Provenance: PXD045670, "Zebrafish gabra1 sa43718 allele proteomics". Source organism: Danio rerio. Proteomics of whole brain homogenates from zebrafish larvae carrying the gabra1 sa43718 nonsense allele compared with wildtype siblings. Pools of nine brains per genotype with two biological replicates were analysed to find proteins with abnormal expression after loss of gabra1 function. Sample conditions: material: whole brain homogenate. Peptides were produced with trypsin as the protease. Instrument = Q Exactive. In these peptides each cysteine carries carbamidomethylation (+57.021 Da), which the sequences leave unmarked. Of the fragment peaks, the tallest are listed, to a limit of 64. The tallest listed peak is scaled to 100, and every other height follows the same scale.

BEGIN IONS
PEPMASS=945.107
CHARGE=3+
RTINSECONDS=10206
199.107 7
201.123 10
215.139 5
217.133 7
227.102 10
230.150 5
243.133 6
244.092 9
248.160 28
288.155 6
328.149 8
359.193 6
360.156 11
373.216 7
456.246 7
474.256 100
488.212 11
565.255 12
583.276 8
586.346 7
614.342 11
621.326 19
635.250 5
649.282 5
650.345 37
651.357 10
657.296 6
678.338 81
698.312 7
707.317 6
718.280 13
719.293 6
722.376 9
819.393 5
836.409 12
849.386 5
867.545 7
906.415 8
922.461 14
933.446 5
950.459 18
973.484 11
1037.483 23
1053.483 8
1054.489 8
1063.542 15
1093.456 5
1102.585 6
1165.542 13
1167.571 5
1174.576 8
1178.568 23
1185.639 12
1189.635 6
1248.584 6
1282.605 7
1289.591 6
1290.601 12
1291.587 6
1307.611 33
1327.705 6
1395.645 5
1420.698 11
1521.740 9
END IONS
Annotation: 199.107 int(PE-CO); 215.139 int(TI); 227.102 int(PE); 230.150 y2-H2O; 243.133 int(IE); 244.092 int(DQ); 248.160 y2; 328.149 int(PET); 359.193 y3-H2O; 360.156 int(PFD); 456.246 y4-H2O; 474.256 y4; 488.212 int(PFDQ); 565.255 b4; 583.276 b9++; 614.342 b5-CH4SO; 621.326 y5; 635.250 int(PFDQM(+15.99)); 650.345 a5; 678.338 b5; 698.312 b11-H2O++; 707.317 b11++; 722.376 y6; 819.393 y7-NH3; 836.409 y7; 922.461 b7; 950.459 y8; 973.484 b8-CH4SO; 1037.483 b8; 1063.542 y9; 1165.542 b9; 1178.568 y10; 1248.584 b10-CH4SO; 1289.591 y11-H2O; 1307.611 y11; 1420.698 y12; 1521.740 y13
Suggested sequence: FRNM(+15.99)IPFDQM(+15.99)TIEDLNNTFPETK
Reliability: secure
Runners-up: none close
PTMs: oxidation on M4 and oxidation on M10; Matched intensity: 76%; Backbone bonds with an ion: 16 of 22; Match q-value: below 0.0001; From protein: ATP synthase subunit d, mitochondrial (atp5pd, Q6PC77); Organism: Danio rerio; Neutral mass: 2832.299 Da; Order not shown by the fragments: F1-M4, P6-F7, P20-E21, T22-K23